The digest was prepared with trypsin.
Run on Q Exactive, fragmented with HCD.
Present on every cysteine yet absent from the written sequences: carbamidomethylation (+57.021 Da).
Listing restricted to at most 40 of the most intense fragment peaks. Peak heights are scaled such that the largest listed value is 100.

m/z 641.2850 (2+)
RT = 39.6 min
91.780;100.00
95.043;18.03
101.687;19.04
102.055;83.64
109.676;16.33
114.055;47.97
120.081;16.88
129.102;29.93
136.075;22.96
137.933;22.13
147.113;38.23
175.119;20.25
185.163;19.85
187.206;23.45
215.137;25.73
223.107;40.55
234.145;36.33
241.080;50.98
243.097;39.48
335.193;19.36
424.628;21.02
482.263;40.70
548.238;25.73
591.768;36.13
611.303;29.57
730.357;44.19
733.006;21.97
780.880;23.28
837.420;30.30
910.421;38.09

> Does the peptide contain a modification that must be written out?
Yes, list acetylation on the N-terminus.

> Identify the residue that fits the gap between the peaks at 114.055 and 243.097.
Between the peaks lies a gap of 129.042, matching glutamate (E), for which the residue mass is 129.043.

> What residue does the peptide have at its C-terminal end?
Lysine, written K.

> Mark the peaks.
y(1) 147.113
y(2) 234.145
y(3) 335.193
y(4) 482.263
y(5) 611.303
y(8) 910.421
b(1) 114.055
b(2) 243.097
y(1)-H2O 129.102
immonium E 102.055
immonium F 120.081

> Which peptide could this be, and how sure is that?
{"[Acetyl]-AEEGNQEFTSK": "confident, 99%"}

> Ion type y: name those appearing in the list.
y1, y2, y3, y4, y5 and y8.

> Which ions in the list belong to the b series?
b1 and b2.

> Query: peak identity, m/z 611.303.
The peak at m/z 611.303 comes from y(5), that is, the last 5 residues (EFTSK), charge 1+.

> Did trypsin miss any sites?
None.